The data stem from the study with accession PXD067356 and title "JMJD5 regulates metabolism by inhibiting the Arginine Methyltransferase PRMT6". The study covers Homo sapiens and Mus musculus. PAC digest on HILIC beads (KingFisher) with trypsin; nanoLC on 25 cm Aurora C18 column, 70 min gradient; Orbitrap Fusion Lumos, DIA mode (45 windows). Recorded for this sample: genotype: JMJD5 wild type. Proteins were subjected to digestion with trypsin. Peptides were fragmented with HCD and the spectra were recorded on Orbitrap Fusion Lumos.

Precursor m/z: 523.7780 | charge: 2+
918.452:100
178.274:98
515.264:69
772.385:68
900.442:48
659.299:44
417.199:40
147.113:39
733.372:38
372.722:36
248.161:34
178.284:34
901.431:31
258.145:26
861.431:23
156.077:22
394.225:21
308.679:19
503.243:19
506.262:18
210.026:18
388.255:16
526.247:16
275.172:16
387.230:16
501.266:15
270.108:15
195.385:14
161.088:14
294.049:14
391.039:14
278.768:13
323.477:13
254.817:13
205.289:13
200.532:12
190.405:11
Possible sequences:
  KGQSEEIQK (0.99)
Explained intensity: 48%
Bonds covered: 6 of 8
Precursor neutral mass: 1045.541 Da
Residues the ladder does not order: S4-E6
Annotated peaks: y8 918.452; precursor-17^2 515.264; b7 772.385; b8 900.442; b6 659.299; y1 147.113; y6 733.372; y8-17 901.431; y2-17 258.145; y7 861.431; y3 388.255; y2 275.172